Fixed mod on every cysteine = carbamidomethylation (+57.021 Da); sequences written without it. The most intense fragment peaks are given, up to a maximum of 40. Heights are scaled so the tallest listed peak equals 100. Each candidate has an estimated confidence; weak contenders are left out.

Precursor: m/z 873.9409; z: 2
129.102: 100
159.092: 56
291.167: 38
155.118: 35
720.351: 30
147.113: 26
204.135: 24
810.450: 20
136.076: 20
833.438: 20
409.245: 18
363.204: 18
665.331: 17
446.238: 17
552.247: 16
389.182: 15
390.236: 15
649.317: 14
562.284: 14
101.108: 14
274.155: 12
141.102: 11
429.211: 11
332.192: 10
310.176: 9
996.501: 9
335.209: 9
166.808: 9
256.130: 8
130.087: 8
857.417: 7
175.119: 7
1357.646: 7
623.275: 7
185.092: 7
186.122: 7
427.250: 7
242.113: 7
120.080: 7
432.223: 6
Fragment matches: 147.113 [y1], 204.135 [y2], 291.167 [y3], 390.236 [y4], 562.284 [y6], 649.317 [y7], 720.351 [y8], 833.438 [y9], 996.501 [y10], 363.204 [b3], 1357.646 [b13], 129.102 [y1-H2O], 130.087 [y1-NH3], 186.122 [y2-H2O], 274.155 [b2-H2O], 101.108 [a1], 335.209 [a3], 185.092 [PS internal], 242.113 [PSG internal], 256.130 [APS internal], 389.182 [PSGF internal], 552.247 [PSGFY internal], 665.331 [PSGFYI internal], 120.080 [Imm-F], 136.076 [Imm-Y]
Sequence: KYAPSGFYIASGDVSGK (confidence 0.99)
Monoisotopic mass: 1745.8625 Da | Backbone bonds with an ion: 10 of 16 | Organism: Homo sapiens

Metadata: The sample originates from Homo sapiens. Experimental condition: clinical group: histologically normal; time: adult; material: natural killer cells; extract: basic reversed-phase peptide fractionation; method: basic reversed-phase fractionation, LTQ Orbitrap Velos; fraction: 16. MS2 fragmentation method: HCD.